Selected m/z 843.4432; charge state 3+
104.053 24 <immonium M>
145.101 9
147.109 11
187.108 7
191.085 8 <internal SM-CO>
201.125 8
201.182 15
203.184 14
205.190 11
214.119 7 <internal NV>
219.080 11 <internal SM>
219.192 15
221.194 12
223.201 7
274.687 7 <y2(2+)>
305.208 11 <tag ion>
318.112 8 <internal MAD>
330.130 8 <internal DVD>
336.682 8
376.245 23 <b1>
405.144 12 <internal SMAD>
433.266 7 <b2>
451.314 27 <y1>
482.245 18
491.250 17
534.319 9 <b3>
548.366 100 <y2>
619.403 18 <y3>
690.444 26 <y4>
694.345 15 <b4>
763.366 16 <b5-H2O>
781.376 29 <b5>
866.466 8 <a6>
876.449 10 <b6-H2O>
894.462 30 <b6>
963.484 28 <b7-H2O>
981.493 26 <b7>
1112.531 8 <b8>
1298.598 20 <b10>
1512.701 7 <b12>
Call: [iTRAQ8plex]-AGTC[Carbamidomethyl]SISMADVDLNVAAPK[iTRAQ8plex] (very high)
PTMs: an iTRAQ 8-plex tag on the N-terminus, carbamidomethylation on C4 and an iTRAQ 8-plex tag on K19
Molecular formula: C93[13C]14H182N28[15N]2O35S2
Calculated mass: 2527.3236 Da
Error: -6.2 ppm
Intensity explained: 77%
Bond coverage: 14 of 18
Species: Capra hircus
Neutral mass: 2527.308 Da
Residues the ladder does not order: A9-D10, V11-D12, L13-V15

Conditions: The sample is from Capra hircus. The sample: strain: Anhui white goat; material: ovary; itraq mix: prepubertal and pubertal ovaries. Cleavage enzyme: trypsin. These spectra were measured on Q Exactive HF.